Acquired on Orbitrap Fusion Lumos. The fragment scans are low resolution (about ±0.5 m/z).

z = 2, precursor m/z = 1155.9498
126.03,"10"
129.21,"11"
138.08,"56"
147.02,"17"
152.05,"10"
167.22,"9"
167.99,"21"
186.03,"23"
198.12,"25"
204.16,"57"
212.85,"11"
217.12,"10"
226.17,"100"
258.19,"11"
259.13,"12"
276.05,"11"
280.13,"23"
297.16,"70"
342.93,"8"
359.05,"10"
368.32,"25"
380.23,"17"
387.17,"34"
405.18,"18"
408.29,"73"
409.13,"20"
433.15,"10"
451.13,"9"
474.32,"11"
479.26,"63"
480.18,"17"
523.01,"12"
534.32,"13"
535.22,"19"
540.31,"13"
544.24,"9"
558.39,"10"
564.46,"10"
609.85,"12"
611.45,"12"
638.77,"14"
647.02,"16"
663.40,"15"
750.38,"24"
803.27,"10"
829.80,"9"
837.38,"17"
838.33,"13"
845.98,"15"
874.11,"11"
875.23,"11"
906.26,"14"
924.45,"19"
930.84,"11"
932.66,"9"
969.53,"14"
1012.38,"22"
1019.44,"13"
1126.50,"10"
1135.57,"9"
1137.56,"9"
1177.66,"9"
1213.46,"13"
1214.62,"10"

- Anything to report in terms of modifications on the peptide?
  Yes, it has cyclisation to pyroglutamate on the N-terminus.

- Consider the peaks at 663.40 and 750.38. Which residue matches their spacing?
  The residue mass of serine (S) is 87.03, which matches the gap of 86.98.

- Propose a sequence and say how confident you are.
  {"[Gln->pyro-Glu]-QAPQAAGDSSSDSDSSSSEEEEK": "near certain"}

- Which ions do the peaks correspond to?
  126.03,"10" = unknown
129.21,"11" = y1-H2O
138.08,"56" = unknown
147.02,"17" = y1
152.05,"10" = unknown
167.22,"9" = unknown
167.99,"21" = unknown
186.03,"23" = unknown
198.12,"25" = unknown
204.16,"57" = unknown
212.85,"11" = unknown
217.12,"10" = unknown
226.17,"100" = unknown
258.19,"11" = y2-H2O
259.13,"12" = y2-NH3
276.05,"11" = y2
280.13,"23" = b3
297.16,"70" = unknown
342.93,"8" = unknown
359.05,"10" = unknown
368.32,"25" = unknown
380.23,"17" = a4
387.17,"34" = y3-H2O
405.18,"18" = y3
408.29,"73" = b4
409.13,"20" = b4 M+1
433.15,"10" = unknown
451.13,"9" = unknown
474.32,"11" = unknown
479.26,"63" = b5
480.18,"17" = b5 M+1
523.01,"12" = unknown
534.32,"13" = y4
535.22,"19" = unknown
540.31,"13" = unknown
544.24,"9" = unknown
558.39,"10" = unknown
564.46,"10" = unknown
609.85,"12" = unknown
611.45,"12" = unknown
638.77,"14" = unknown
647.02,"16" = unknown
663.40,"15" = y5
750.38,"24" = y6
803.27,"10" = unknown
829.80,"9" = unknown
837.38,"17" = y7
838.33,"13" = unknown
845.98,"15" = unknown
874.11,"11" = unknown
875.23,"11" = unknown
906.26,"14" = unknown
924.45,"19" = y8
930.84,"11" = unknown
932.66,"9" = unknown
969.53,"14" = unknown
1012.38,"22" = unknown
1019.44,"13" = unknown
1126.50,"10" = y10
1135.57,"9" = unknown
1137.56,"9" = unknown
1177.66,"9" = unknown
1213.46,"13" = y11
1214.62,"10" = y11 M+1

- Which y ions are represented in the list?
  y1, y2, y3, y4, y5, y6, y7, y8, y10 and y11.